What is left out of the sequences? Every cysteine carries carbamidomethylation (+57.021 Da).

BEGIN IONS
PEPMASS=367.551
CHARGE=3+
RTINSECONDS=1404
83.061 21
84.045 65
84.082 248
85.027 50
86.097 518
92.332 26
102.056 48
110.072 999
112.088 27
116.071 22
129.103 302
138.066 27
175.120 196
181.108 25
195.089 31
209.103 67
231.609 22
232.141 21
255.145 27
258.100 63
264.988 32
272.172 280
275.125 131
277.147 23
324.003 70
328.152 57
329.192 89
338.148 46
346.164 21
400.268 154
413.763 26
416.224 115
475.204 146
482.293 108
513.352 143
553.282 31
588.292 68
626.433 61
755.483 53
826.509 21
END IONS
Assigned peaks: 84.045 E-18 immonium; 84.082 K-17 immonium; 86.097 L/I immonium; 102.056 E immonium; 110.072 H immonium; 112.088 R-17 immonium; 138.066 b(2)(2+); 175.120 y(1); 181.108 internal HA-28; 209.103 internal HA; 255.145 y(2)-17; 272.172 y(2); 275.125 b(2); 328.152 b(3)-18; 338.148 internal HAE; 346.164 b(3); 400.268 y(3); 413.763 y(7)(2+); 475.204 b(4); 482.293 y(8)(2+); 513.352 y(4); 588.292 b(5); 626.433 y(5); 755.483 y(6); 826.509 y(7)
First choice: HHAELLKPR 99%
Calculated mass: 1099.6251 Da
Intensity explained: 79%
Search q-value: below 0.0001
Organism: Mus musculus
Order taken from the database: none

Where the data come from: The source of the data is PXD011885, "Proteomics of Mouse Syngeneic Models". The sample originates from Mus musculus. Sample details: strain: EL4; tumor type: T cell lymphoma; extract: membrane-enriched fraction. Digestion enzyme: trypsin. Setup: Q Exactive, HCD.